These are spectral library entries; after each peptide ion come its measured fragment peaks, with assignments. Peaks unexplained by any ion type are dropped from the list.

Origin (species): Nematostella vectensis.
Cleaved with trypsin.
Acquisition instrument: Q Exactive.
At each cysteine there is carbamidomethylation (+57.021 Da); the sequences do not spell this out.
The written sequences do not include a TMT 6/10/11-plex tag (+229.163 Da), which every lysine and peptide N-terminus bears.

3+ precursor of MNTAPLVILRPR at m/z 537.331
112.087	224 = immonium R-NH3
158.091	233 = y1-NH3
175.118	764 = y1
183.148	188 = internal-PL-CO
211.143	203 = internal-PL
230.169	999 = cleaved tag
255.144	141 = y2-NH3
272.170	233 = y2
361.209	125 = b1
475.251	284 = b2
524.328	216 = y4-NH3
541.355	155 = y4
558.288	148 = b3-H2O
576.298	713 = b3
637.410	238 = y5-NH3
647.335	968 = b4
654.436	234 = y5
736.480	219 = y6-NH3
753.506	220 = y6
849.562	118 = y7-NH3
857.471	315 = b6
946.613	227 = y8-NH3
963.641	583 = y8
P(correct): 99%